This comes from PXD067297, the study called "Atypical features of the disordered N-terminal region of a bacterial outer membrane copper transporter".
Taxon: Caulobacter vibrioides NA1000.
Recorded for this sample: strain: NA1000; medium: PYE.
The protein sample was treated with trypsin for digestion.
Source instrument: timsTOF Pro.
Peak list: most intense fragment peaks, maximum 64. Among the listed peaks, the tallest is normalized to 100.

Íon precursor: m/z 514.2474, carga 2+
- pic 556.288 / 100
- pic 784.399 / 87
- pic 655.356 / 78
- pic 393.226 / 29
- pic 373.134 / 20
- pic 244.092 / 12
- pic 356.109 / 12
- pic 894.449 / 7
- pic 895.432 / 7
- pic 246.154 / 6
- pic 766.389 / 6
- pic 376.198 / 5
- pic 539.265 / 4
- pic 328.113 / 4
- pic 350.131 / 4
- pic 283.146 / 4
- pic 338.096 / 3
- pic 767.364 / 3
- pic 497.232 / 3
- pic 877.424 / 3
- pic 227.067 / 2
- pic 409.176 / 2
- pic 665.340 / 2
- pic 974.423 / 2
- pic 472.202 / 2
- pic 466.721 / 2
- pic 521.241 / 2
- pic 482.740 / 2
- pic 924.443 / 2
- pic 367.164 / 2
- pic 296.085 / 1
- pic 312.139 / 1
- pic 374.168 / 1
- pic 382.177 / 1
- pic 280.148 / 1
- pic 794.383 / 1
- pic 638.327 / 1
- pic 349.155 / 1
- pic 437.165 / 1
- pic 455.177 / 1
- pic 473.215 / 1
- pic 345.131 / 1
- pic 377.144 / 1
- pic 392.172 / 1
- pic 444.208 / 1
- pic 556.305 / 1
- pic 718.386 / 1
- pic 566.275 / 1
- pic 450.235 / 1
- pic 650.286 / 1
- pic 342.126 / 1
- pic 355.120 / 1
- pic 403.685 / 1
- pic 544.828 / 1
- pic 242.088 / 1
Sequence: DQEVYFAR (prob. 0.99)
Calculated mass: 1026.4771 Da
Protein match: Small ribosomal subunit protein uS9 (rpsI, B8H554)
Precursor neutral mass: 1026.480 Da
Stretches of unproven order: D1-Q2, A7-R8
Fragment annotation:
b2-NH3 227.067
b2 244.092
y2 246.154
b3-H2O 355.120
b3-NH3 356.109
b3 373.134
y3-NH3 376.198
internal YFA 382.177
y3 393.226
a4 444.208
b4-NH3 455.177
b4 472.202
y4-NH3 539.265
y4 556.288
y5-NH3 638.327
y5 655.356
y6-H2O 766.389
y6-NH3 767.364
y6 784.399
y7-H2O 894.449
y7-NH3 895.432